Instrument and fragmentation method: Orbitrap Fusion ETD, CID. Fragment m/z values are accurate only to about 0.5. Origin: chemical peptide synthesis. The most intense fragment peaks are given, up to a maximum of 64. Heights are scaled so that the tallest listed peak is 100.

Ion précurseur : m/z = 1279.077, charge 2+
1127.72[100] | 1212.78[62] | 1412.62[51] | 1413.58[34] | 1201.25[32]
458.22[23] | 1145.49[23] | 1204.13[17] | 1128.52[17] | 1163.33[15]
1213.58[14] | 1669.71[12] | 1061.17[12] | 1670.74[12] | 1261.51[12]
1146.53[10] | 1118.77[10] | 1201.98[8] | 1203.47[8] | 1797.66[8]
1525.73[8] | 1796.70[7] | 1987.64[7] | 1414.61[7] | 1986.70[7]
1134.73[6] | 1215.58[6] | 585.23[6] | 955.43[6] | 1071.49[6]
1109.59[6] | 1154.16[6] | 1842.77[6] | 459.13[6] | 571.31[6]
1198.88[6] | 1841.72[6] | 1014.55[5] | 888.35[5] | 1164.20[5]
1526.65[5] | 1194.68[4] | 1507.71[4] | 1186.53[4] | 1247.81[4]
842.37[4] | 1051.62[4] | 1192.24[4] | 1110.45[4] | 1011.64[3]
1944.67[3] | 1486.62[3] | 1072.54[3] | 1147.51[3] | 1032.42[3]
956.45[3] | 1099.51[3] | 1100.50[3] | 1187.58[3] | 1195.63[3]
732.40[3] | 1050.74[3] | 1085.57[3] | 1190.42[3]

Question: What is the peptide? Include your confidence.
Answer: GVFPEGEGDGSLPEDHFSELPQVD, high

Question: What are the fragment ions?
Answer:
y21²⁺	1127.72
b23²⁺	1212.78
y12	1412.62
y12+i	1413.58
y22²⁺	1201.25
y4	458.22
b12	1145.49
b22²⁺	1163.33
y15	1669.71
y15+i	1670.74
b12+i	1146.53
y13	1525.73
b19+i	1987.64
b19	1986.70
y9	1071.49
y17+i	1842.77
y4+i	459.13
y5	571.31
y17	1841.72
b9	888.35
y13+i	1526.65
y13-H2O	1507.71
y10	1186.53
b15	1486.62
y9+i	1072.54
b11	1032.42
y10+i	1187.58

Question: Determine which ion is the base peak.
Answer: For m/z 1127.72, the assignment is y21²⁺: the last 21 residues (PEGEGDGSLPEDHFSELPQVD), charge 2+.

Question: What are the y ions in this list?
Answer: y4, y5, y9, y10, y12, y13, y15, y17, y21 and y22.

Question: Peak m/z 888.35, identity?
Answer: m/z: 888.35 | Ion: b9 | Description: the first 9 residues (GVFPEGEGD), charge 1+

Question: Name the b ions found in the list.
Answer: b9, b11, b12, b15, b19, b22 and b23.